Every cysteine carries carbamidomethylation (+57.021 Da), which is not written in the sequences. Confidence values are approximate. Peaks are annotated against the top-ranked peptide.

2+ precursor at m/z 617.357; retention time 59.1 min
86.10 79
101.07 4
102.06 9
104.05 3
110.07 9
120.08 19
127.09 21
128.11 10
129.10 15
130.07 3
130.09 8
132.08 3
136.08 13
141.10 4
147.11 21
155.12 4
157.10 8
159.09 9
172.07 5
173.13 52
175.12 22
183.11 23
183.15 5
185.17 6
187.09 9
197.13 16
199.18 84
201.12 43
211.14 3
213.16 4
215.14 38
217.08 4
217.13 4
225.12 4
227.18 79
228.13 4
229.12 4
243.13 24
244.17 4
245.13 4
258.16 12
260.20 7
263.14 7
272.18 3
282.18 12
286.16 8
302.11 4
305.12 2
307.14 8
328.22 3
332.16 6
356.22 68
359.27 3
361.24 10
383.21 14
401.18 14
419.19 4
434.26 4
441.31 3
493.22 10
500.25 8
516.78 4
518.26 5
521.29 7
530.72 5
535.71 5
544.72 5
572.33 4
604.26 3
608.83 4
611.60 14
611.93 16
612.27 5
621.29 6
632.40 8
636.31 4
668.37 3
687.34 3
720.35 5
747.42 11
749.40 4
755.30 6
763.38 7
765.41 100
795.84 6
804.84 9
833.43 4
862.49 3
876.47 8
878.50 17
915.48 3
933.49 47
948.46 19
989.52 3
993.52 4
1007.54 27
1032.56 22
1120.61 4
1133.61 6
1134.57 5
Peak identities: 147.11 [y1 +K], 434.26 [y4 +SVT], 521.29 [y5 +S], 765.41 [y7 +PF], 383.21 [y7^2], 878.50 [y8 +I], 1007.54 [y9 +E], 227.18 [b2 +LL], 356.22 [b3 +E], 129.10 [y1-H2O], 130.09 [y1-NH3], 989.52 [y9-H2O], 199.18 [a2], 328.22 [a3], 173.13 [int VT-CO], 183.11 [int VT-H2O], 183.15 [int IP-CO], 201.12 [int VT], 211.14 [int IP], 215.14 [int LE-CO], 217.13 [int PF-CO], 225.12 [int LE-H2O], 243.13 [int LE], 245.13 [int PF], 332.16 [int PFS], 419.19 [int PFSS], 518.26 [int PFSSV], 86.10 [imm L/I], 102.06 [imm E], 120.08 [imm F]
Proposed peptides:
1. LLEIPFSSVTK (confidence 0.99)
Modifications: none; Calculated monoisotopic mass: 1232.7016 Da; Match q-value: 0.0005; Precursor neutral mass: 1232.699 Da; Stretches of unproven order: P5-F6, S8-T10

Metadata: Material from Psylliodes chrysocephalus was analysed. Recorded for this sample: material: whole body, adult females (pool of 4). The protease used was trypsin. Instrument and fragmentation method: Q Exactive, HCD.